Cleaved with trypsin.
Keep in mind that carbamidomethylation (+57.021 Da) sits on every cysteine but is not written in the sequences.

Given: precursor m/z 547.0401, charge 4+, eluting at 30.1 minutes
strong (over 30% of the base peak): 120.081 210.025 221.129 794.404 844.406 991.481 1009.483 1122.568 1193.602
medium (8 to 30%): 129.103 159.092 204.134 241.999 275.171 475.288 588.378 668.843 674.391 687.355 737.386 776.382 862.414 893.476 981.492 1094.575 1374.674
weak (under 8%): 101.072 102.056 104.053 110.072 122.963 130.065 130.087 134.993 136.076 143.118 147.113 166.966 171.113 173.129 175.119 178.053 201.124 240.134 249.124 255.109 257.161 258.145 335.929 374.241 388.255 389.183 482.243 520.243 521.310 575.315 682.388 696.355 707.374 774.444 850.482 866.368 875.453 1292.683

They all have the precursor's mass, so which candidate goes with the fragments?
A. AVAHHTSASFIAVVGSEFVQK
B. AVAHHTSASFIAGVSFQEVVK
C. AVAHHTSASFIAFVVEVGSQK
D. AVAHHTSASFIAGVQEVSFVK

Final answer: A, AVAHHTSASFIAVVGSEFVQK. The b and y ions that match come to 13 for A, 7 for B, 7 for C and 6 for D.

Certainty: very strong, 99%
Peaks accounted for: y1 +K 147.113, y2 +Q 275.171, y3 +V 374.241, y4 +F 521.310, y6 +SE 737.386, y7 +G 794.404, y8 +V 893.476, b2 +AV 171.113, b9 862.414, b10 +F 1009.483, b11 +I 1122.568, b12 +A 1193.602, b13 +V 1292.683, y1-H2O 129.103, y1-NH3 130.087, y2-H2O 257.161, y2-NH3 258.145, y7-H2O 776.382, y8-H2O 875.453, b9-H2O 844.406, b10-H2O 991.481, a2 143.118, a10 981.492, a11 1094.575, immonium Q 101.072, immonium E 102.056, immonium H 110.072, immonium F 120.081